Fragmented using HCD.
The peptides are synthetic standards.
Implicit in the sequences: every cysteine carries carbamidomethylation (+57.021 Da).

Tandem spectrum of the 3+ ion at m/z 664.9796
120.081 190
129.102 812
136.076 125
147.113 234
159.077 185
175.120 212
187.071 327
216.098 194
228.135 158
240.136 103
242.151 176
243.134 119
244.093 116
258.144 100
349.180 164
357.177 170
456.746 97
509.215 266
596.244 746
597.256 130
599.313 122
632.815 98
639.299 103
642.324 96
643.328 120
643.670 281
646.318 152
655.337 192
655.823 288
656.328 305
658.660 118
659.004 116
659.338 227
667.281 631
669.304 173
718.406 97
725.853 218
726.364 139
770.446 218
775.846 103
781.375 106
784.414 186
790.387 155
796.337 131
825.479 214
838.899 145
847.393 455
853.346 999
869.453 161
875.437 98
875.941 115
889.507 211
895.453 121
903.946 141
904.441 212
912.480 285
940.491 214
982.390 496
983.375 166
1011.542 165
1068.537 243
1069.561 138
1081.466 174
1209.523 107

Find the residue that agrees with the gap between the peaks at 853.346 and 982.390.
Taking the difference yields 129.044, in agreement with glutamate (E), residue mass 129.043.

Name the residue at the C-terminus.
R = arginine.

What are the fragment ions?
{"159.077": "a2", "175.120": "y1", "187.071": "b2", "216.098": "internal-NE-CO", "228.135": "internal-IN", "243.134": "internal-EI", "244.093": "internal-NE", "349.180": "y3", "357.177": "internal-EIN", "456.746": "b8++", "509.215": "y4", "596.244": "y5", "599.313": "b11++", "639.299": "b6-NH3", "656.328": "b6", "667.281": "y6", "669.304": "y12++", "725.853": "y13++", "781.375": "y14-H2O++", "784.414": "b7", "790.387": "y14++", "796.337": "y7", "847.393": "y15++", "853.346": "y8", "895.453": "b8-NH3", "903.946": "y16++", "904.441": "y16++ iso1", "912.480": "b8", "982.390": "y9", "1011.542": "b9", "1081.466": "y10", "1209.523": "y11"}

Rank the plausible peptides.
* GEINELKQVEGEASCSSR (very high, 99%)

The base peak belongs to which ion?
The identity of the m/z 853.346 peak is y8: the last 8 residues (GEASCSSR), charge 1+.

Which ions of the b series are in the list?
b2, b6, b7, b8, b9 and b11.

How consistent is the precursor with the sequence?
-2.4 ppm, based on a calculated m/z of 664.9812.